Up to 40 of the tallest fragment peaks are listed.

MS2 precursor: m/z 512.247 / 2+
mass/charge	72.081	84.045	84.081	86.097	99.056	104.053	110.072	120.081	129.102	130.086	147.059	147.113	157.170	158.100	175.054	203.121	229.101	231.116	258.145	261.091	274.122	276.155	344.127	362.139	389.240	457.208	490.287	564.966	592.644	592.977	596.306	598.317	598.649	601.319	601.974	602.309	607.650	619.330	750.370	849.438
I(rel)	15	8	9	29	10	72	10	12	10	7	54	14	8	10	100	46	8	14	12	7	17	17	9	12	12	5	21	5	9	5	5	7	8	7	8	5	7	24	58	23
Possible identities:
- [Carbamyl]-MVMETIEK | almost certain
Chemical formula: C42H74N10O15S2
Monoisotopic mass: 1022.4777 Da
Bonds covered: 7 of 7
Protein: Splicing factor 3B subunit 1 (SF3B1, O75533)
Taxon: Homo sapiens
Neutral mass: 1022.479 Da
Interpreted peaks:
immonium V: 72.081
immonium E-18: 84.045
immonium K-17: 84.081
immonium L/I: 86.097
immonium M: 104.053
y1-18: 129.102
y1-17: 130.086
a1: 147.059
y1: 147.113
b1: 175.054
int(VM-28): 203.121
int(VM): 231.116
y2-18: 258.145
int(ME): 261.091
b2: 274.122
y2: 276.155
int(MET-18): 344.127
int(MET): 362.139
y3: 389.240
y4: 490.287
y5-18: 601.319
y5-17: 602.309
y5: 619.330
y6: 750.370
y7: 849.438

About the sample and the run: organism=Homo sapiens. Sample conditions: strain: U2OS; treatment: untreated; time: 0 h; extract: His10-SUMO-2 conjugate purification (denaturing). The proteins were cleaved with trypsin. The spectra were recorded with HCD fragmentation.